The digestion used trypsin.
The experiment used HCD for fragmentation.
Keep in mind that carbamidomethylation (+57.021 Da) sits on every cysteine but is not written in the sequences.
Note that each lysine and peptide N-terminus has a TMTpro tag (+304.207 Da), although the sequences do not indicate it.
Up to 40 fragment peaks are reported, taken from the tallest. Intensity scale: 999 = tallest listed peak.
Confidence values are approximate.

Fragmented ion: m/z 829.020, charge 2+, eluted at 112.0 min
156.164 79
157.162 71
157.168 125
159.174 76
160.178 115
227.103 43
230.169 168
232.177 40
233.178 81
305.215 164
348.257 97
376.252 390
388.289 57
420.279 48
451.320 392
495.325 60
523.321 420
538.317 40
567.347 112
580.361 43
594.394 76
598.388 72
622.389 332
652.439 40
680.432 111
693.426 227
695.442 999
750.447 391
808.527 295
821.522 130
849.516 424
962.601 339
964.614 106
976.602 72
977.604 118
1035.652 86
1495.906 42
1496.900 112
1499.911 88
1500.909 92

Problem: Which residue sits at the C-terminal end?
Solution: Lysine, symbol K.

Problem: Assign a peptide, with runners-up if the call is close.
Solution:
1) AFVAGVLPFK (firm)

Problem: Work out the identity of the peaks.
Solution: 305.215: whole tag, 348.257: a1, 376.252: b1, 451.320: y1, 495.325: a2, 523.321: b2, 594.394: a3, 598.388: y2, 622.389: b3, 693.426: b4, 695.442: y3, 750.447: b5, 808.527: y4, 821.522: a6, 849.516: b6, 962.601: b7, 964.614: y6, 1035.652: y7

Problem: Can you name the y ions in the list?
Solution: y1, y2, y3, y4, y6 and y7.

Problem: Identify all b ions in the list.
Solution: b1, b2, b3, b4, b5, b6 and b7.

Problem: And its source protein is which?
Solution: RNA 3'-terminal phosphate cyclase (RTCA, O00442, Homo sapiens), residues 196 to 205.